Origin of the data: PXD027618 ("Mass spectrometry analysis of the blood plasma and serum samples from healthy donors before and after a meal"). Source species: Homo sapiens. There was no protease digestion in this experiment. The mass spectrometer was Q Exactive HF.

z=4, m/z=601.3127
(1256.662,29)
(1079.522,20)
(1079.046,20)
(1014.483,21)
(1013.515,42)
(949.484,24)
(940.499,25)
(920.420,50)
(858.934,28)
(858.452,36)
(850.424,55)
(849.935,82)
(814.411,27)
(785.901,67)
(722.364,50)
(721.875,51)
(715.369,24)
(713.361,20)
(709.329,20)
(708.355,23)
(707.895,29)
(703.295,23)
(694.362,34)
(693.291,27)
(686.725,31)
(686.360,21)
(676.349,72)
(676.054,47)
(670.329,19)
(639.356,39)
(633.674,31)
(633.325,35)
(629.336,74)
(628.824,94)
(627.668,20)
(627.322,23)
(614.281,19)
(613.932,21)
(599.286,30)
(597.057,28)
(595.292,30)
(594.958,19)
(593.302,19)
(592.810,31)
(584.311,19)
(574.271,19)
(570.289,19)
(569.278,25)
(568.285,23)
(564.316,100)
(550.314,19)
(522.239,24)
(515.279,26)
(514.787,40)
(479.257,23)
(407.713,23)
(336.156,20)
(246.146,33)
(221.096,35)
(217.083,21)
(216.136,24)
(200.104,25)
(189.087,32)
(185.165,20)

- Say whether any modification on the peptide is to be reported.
  Negative.

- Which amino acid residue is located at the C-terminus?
  Glutamine [Q].

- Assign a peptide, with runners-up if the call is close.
  ARQKKESEAVEWQQKAQMVQ, secure, 99%

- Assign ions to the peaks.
  y2 246.146; b8++ 479.257; b9++ 514.787; b10++ 564.316; parent-NH3++++ 597.057; b11++ 628.824; b16+++ 633.325; b12-NH3++ 713.361; b12++ 721.875; b13++ 785.901; b14++ 849.935; b8-NH3 940.499; b16++ 949.484; b17++ 1013.515; b18++ 1079.046; y18-NH3++ 1079.522; b11 1256.662

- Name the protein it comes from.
  Moesin (MSN, P26038), residues 434 to 453.

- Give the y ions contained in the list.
  y2.